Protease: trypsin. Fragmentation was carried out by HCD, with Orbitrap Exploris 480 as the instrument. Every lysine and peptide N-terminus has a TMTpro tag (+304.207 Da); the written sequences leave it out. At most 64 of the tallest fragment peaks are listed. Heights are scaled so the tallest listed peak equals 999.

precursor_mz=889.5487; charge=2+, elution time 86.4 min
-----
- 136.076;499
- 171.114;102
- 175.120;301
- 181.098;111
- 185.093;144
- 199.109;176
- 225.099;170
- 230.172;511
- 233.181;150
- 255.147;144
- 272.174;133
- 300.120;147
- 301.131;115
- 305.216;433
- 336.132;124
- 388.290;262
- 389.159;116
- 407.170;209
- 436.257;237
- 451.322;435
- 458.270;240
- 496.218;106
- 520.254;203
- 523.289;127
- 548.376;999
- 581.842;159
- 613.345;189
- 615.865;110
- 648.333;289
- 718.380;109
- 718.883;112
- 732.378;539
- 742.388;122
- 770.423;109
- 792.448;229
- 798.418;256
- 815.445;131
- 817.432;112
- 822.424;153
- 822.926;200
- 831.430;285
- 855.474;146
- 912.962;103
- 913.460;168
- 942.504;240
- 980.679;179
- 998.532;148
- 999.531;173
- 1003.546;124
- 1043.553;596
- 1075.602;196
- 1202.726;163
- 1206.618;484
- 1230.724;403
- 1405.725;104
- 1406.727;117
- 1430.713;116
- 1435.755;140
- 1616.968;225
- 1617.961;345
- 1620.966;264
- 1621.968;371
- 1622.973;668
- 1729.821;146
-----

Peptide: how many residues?
A total of 7 residues.

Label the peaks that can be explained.
  451.32 y1
  548.38 y2
  980.68 y3
  436.26 b1
  523.29 b2
  798.42 b4
  1230.72 b5
  615.87 b5^2
  770.42 a4
  1202.73 a5
  305.22 cleaved tag

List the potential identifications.
#1 MSFQKPK	0.99

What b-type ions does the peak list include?
b1, b2, b4 and b5.

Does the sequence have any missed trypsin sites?
Count: 0.